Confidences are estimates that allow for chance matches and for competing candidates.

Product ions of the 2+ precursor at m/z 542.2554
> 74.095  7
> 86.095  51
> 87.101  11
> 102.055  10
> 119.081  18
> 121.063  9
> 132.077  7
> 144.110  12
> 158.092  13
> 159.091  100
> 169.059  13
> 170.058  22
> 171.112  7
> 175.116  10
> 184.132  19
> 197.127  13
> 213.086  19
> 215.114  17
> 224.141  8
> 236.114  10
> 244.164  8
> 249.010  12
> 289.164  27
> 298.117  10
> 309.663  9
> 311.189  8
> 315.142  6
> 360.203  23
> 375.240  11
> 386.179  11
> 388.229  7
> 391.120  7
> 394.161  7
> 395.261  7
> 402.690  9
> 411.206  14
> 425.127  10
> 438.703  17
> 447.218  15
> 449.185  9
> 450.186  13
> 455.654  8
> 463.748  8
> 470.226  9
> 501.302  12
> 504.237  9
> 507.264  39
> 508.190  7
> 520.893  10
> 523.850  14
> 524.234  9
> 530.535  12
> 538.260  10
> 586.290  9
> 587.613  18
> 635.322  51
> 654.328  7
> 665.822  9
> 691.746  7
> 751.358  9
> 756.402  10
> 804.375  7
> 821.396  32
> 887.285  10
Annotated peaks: y(1) = 175.116, y(3) = 289.164, y(4) = 360.203, y(5) = 507.264, y(6) = 635.322, y(7) = 821.396, y(7)^2 = 411.206, b(3) = 449.185, y(1)-17 = 158.092, y(2)-17 = 215.114, y(7)-17 = 804.375, y(7)-17^2 = 402.690, AWQ internal = 386.179, imm(W) = 159.091
Rank 1: (fo)-YAWQFAGGR
ID confidence: probable
Close rivals: n/a
PTMs: formylation on the N-terminus; Molecular formula: C51H66N14O13; Precursor mass error: +2.6 ppm; Explained intensity: 39%; Backbone bonds with an ion: 6 of 8; Precursor neutral mass: 1082.496 Da; Order not shown by the fragments: Y1-A2

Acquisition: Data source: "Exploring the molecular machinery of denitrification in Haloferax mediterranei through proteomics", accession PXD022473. Source species: Haloferax mediterranei ATCC 33500. Sample conditions: strain: R-4 (ATCC 33500); material: membrane fraction (detergent micelles); genotype: wild type; treatment: anaerobic with 50 mM nitrate (denitrifying); time: 6 days anaerobic incubation; medium: 20% salt water with 0.5% yeast extract; extract: Triton X-100 solubilised membrane proteins; method: reversed-phase peptide LC, positive ESI QTOF, Auto MS/MS. The protein sample was treated with trypsin for digestion. Peptides were fragmented with CID.